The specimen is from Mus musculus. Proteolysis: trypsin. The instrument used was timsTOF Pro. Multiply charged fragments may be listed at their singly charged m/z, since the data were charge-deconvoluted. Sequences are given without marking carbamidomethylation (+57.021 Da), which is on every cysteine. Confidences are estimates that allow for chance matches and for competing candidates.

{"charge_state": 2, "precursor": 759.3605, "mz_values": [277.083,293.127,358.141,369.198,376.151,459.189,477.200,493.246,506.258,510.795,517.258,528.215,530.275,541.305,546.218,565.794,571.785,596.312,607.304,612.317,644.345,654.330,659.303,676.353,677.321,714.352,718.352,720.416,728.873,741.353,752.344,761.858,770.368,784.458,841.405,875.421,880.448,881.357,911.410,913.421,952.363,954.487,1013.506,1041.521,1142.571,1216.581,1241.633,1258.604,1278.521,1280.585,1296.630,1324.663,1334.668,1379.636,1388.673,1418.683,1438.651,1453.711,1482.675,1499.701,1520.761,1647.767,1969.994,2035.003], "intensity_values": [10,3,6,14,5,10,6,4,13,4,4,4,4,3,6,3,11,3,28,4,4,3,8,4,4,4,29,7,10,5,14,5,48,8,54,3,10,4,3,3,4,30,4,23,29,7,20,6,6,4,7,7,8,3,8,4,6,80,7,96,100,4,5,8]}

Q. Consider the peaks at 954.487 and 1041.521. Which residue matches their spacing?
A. Peak-to-peak difference 87.034; matches serine (S), residue mass 87.032.

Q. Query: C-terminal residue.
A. Residue: arginine (R).

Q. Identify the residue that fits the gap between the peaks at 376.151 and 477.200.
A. The difference is 101.049, which corresponds to threonine (T), residue mass 101.048.

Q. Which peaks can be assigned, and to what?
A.
- y3, 369.198
- y4, 506.258
- y5, 607.304
- y6, 770.368
- y7, 841.405
- y8, 954.487
- y9, 1041.521
- y10, 1142.571
- y10++, 571.785
- y11, 1241.633
- y12, 1388.673
- b2, 277.083
- b3, 376.151
- b4, 477.200
- b6, 677.321
- b8, 911.410
- y11-H2O++, 612.317
- y12-CH4SO, 1324.663
- b3-H2O, 358.141
- b4-H2O, 459.189
- b5-H2O, 546.218
- b6-H2O, 659.303

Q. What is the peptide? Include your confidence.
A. EM[Oxidation]VTSLAYTHHGR - secure, 99%

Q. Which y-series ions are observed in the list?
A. y3, y4, y5, y6, y7, y8, y9, y10, y11 and y12.